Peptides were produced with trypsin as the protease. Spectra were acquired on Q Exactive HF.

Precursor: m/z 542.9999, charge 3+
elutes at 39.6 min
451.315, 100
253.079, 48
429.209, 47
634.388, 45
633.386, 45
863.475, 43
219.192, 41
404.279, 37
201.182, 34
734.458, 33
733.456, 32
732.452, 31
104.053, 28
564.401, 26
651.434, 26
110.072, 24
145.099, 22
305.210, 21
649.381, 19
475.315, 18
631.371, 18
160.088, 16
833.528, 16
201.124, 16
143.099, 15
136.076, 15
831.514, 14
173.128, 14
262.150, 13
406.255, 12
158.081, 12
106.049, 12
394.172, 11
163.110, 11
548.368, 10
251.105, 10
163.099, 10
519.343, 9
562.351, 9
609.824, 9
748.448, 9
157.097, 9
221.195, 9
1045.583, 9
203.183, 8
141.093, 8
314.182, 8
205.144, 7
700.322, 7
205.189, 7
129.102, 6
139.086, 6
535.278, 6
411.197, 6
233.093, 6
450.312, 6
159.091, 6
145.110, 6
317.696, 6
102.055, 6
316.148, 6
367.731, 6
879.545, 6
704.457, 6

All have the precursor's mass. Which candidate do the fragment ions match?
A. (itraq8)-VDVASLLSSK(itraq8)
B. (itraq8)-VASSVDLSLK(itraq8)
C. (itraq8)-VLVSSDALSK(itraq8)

The answer is B. For the b and y ions, the match counts are 2 for A, 10 for B and 3 for C.

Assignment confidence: 99%
Assigned peaks:
- y1, 451.315
- y2, 564.401
- y3, 651.434
- y5, 879.545
- b1, 404.279
- b2, 475.315
- b3, 562.351
- b4, 649.381
- b5, 748.448
- b6, 863.475
- b4-H2O, 631.371
- b8-H2O, 1045.583
- internal DLS, 316.148
- intact tag, 305.210